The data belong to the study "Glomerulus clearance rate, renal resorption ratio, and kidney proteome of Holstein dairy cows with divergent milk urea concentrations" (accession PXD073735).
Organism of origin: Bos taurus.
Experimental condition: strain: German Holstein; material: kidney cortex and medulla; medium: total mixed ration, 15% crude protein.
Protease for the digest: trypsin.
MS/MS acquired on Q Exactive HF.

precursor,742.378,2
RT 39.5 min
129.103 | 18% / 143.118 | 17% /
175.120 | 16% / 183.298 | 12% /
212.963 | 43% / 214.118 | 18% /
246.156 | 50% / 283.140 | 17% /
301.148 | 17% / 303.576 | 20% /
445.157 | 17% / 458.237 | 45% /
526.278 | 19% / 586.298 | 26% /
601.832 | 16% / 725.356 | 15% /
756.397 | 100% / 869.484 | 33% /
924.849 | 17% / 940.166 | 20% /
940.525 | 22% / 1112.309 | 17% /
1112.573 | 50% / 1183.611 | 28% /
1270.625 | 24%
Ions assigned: 175.12 = y(1) +R, 246.16 = y(2) +A, 458.24 = y(4) +PD, 586.30 = y(5) +Q, 756.40 = y(7) +GL, 869.48 = y(8) +I, 940.53 = y(9) +A, 1112.57 = y(11) +GD, 1183.61 = y(12) +A, 1270.63 = y(13) +S, 214.12 = b(2) +VN, 301.15 = b(3) +S, 283.14 = b(3)-H2O
Peptide: VNSAGDAIGLQPDAR
Probability correct: 99%
Mods: none
Cleavages seen: 10 of 14
Protein's organism: Bos taurus
Neutral mass: 1482.741 Da